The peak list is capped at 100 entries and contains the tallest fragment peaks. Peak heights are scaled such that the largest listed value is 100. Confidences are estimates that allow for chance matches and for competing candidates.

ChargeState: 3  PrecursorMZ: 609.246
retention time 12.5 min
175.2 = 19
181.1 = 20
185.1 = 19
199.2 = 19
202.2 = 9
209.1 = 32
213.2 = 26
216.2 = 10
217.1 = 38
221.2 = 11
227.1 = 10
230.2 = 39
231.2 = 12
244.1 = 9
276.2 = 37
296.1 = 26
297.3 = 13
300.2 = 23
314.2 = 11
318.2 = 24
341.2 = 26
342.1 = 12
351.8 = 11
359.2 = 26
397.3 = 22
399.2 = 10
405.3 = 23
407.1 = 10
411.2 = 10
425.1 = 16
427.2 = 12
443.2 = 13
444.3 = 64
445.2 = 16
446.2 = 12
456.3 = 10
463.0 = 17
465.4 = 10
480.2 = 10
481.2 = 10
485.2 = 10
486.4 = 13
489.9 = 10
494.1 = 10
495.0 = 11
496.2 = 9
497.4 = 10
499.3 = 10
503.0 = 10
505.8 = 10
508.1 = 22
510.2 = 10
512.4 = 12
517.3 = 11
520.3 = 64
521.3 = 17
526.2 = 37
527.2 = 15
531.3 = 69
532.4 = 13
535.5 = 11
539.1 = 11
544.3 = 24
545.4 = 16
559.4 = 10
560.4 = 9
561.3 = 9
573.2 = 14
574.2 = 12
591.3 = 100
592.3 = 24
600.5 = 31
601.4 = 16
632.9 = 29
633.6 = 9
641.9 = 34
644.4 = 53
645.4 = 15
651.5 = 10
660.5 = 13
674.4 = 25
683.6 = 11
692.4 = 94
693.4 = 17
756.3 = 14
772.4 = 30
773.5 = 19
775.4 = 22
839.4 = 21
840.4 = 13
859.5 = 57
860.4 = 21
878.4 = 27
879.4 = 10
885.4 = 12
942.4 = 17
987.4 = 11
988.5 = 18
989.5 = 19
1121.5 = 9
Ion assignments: y1+ +R at 175.2, y2+ +T at 276.2, y3+ +E at 405.3, y4+ +D at 520.3, y5+ +A at 591.3, y6+ +T at 692.4, y7+ +M[Oxidation] at 839.4, y8+ +C at 942.4, y11++ +PDQ at 641.9, b2+ +EP at 227.1, b3+ +S at 314.2, b4+ +E at 443.2, b5+ +T at 544.3, b7+ +PD at 756.3, b9+ +QC at 987.4, y6-H2O+ at 674.4, b2-H2O+ at 209.1, b5-H2O+ at 526.2, a2+ at 199.2, b3-H2O+ or y5++ at 296.1, y4+ 13C at 521.3, b5-H2O+ 13C at 527.2, y5+ 13C at 592.3, y6+ 13C at 693.4, y7+ 13C at 840.4
Rank 1: EPSETPDQCM[Oxidation]TADETR
Chance of being right: 0.99
Modifications: oxidation on M10
Formula: C70H112N20O33S2
Calculated mass: 1824.7142 Da
Cleavages seen: 13 of 15
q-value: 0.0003
Organism: Mus musculus
Stretches of unproven order: E1-P2, P6-D7

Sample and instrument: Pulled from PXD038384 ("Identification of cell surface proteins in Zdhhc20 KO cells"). Material from Mus musculus was analysed. Cell surface proteins biotinylated with Sulfo-NHS-SS-biotin and enriched, then digested; about 1 µg loaded on Evotips and separated on an Evosep One (15 cm column, 44 min) coupled to an Orbitrap Fusion Lumos, positive mode, with ion trap CID MS2. Experimental condition: material: pancreatic cancer cells; genotype: wild type (parental); extract: cell surface biotinylation enrichment. The sample was digested using trypsin. Measured on Orbitrap Fusion Lumos (HCD). Fragment masses are of low resolution, good to about 0.5 m/z.